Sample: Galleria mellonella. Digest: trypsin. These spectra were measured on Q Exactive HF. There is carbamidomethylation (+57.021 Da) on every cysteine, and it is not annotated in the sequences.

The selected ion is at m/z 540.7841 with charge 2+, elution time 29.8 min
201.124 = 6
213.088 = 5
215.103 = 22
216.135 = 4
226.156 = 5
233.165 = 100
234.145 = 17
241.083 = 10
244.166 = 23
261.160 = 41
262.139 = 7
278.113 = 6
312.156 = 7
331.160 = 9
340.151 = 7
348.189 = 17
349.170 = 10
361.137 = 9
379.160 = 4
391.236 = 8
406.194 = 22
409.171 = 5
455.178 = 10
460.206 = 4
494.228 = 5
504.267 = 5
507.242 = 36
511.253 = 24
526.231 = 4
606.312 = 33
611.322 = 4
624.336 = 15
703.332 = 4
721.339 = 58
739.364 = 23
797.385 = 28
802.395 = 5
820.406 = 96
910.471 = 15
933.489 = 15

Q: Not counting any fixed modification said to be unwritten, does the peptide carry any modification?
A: None.

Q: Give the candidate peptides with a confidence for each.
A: FLVDVTGSDK 99%

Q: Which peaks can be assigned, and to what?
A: 262.139 = y2 | 349.170 = y3 | 406.194 = y4 | 507.242 = y5 | 606.312 = y6 | 721.339 = y7 | 820.406 = y8 | 933.489 = y9 | 261.160 = b2 | 331.160 = y3-H2O | 703.332 = y7-H2O | 802.395 = y8-H2O | 233.165 = a2 | 201.124 = VT internal | 215.103 = VD internal | 361.137 = TGSD internal

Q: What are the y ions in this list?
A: y2, y3, y4, y5, y6, y7, y8 and y9.